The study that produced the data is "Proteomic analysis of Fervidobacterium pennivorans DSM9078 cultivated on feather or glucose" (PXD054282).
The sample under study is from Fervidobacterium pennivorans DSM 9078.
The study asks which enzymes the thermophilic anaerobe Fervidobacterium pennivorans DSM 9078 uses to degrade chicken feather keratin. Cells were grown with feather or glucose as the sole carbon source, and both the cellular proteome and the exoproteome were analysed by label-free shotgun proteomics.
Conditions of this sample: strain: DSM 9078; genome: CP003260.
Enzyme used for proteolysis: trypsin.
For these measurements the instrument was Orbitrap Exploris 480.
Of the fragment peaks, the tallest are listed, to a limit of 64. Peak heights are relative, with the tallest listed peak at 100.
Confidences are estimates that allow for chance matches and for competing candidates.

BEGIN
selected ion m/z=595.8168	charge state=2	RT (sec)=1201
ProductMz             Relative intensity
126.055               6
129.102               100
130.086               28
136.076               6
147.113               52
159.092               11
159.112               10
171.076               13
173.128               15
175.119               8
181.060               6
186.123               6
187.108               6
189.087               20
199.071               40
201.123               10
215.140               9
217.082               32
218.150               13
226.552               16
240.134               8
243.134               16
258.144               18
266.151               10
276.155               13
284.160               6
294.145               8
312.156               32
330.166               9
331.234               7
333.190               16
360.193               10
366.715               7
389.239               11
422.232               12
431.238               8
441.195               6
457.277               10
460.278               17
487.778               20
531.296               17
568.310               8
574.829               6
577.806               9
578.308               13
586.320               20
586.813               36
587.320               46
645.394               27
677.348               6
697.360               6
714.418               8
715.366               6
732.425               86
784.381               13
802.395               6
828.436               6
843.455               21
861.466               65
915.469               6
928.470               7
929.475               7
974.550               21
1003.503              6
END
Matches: {"ESLESGKALEK": 0.99}
Monoisotopic mass: 1189.6190 Da | Mass error: +0.0 ppm | Matched intensity: 76% | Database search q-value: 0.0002 | Source protein: Pyrimidine-nucleoside phosphorylase (Ferpe_0082, H9U9Q1) | Position in protein: 297-307 | Species: Fervidobacterium pennivorans | Neutral mass: 1189.619 Da | Order not fixed by the main ion series: G6-K7
Ions assigned: {"y1-H2O": 129.102, "y1-NH3": 130.086, "y1": 147.113, "SL-CO internal": 173.128, "GK internal": 186.123, "a2": 189.087, "b2-H2O": 199.071, "SL internal": 201.123, "LE-CO internal": 215.140, "b2": 217.082, "LE internal": 243.134, "y2-H2O": 258.144, "y2": 276.155, "b3-H2O": 312.156, "b3": 330.166, "y7++": 366.715, "y3": 389.239, "y8-H2O++": 422.232, "y8++": 431.238, "b4-H2O": 441.195, "y4": 460.278, "y9++": 487.778, "y10++": 531.296, "precursor-H2O++": 586.813, "precursor-H2O++ iso1": 587.320, "y6": 645.394, "y7-H2O": 714.418, "y7": 732.425, "b8-H2O": 784.381, "b8": 802.395, "y8-H2O": 843.455, "y8": 861.466, "b9": 915.469, "y9": 974.550}